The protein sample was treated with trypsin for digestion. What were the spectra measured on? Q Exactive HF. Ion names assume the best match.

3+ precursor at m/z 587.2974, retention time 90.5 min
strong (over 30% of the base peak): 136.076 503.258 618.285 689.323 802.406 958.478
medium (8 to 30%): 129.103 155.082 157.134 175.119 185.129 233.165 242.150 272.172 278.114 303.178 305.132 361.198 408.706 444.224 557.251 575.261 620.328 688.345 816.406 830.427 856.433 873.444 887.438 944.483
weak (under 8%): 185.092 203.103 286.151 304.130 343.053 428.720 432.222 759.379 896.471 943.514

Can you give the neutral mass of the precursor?
The value is 1758.870 Da, the product of (m/z − 1.00728) and 3.

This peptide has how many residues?
It contains 16 residues.

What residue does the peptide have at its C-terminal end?
The residue is arginine (R).

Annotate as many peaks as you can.
175.119 is y1+ +R, 303.178 is y2+ +Q, 432.222 is y3+ +E, 503.258 is y4+ +A, 618.285 is y5+ +D, 689.323 is y6+ +A, 802.406 is y7+ +I, 873.444 is y8+ +A, 944.483 is y9+ +A, 575.261 is b5+, 688.345 is b6+ +L, 816.406 is b7+ +Q, 408.706 is b7++, 887.438 is b8+ +A, 444.224 is b8++, 958.478 is b9+ +A, 286.151 is y2-NH3+, 557.251 is b5-H2O+, 157.134 is int(AI-CO), 185.129 is int(AI), 242.150 is int(LQ)

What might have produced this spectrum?
* KQC[Carbamidomethyl]ASLQAAIADAEQR [99%]

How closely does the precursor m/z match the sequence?
The m/z calculates to 587.2967, so the error is +1.2 ppm.

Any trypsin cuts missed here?
missed=1; after K1.